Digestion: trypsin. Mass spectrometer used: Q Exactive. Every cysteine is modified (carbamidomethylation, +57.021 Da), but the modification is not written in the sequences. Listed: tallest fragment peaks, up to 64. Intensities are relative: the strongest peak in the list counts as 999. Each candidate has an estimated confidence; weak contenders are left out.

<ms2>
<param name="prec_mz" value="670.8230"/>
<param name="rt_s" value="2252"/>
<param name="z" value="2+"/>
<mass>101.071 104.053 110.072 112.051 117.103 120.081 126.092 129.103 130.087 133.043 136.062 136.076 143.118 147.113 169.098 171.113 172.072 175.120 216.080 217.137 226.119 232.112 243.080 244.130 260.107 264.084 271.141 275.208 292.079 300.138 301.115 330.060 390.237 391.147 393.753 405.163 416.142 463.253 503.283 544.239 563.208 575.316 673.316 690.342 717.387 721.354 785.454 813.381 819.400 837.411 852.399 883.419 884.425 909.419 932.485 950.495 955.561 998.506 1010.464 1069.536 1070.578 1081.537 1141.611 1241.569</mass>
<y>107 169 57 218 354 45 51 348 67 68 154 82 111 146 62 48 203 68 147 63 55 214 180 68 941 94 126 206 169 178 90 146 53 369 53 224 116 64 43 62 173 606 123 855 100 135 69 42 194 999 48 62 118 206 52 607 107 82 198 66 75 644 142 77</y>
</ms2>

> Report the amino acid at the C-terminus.
K (lysine).

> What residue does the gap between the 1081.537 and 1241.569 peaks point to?
The interval measures 160.032 and matches cysteine (C) with carbamidomethylation, residue mass 160.031.

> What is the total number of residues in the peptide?
Peptide length = 11 residues.

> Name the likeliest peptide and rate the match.
1) VCMLFN[Deamidated]GQDKK (firm)

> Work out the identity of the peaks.
m/z 101.071: imm Q
m/z 104.053: imm M
m/z 120.081: imm F
m/z 129.103: y_1-H2O
m/z 130.087: y_1-NH3
m/z 133.043: imm C(cam)
m/z 147.113: y_1
m/z 232.112: a_2
m/z 244.130: DK internal
m/z 260.107: b_2
m/z 264.084: CM-CO internal
m/z 275.208: y_2
m/z 292.079: CM internal
m/z 301.115: N[Deamidated]GQ internal
m/z 390.237: y_3
m/z 391.147: b_3
m/z 405.163: CML internal
m/z 416.142: N[Deamidated]GQD internal
m/z 575.316: y_5
m/z 673.316: y_6-NH3
m/z 690.342: y_6
m/z 819.400: y_7-H2O
m/z 837.411: y_7
m/z 932.485: y_8-H2O
m/z 950.495: y_8
m/z 1081.537: y_9
m/z 1241.569: y_10

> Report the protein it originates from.
Uncharacterized protein (FUT82_00265, A0AAE6IRW9, Treponema phagedenis), residues 71 to 81.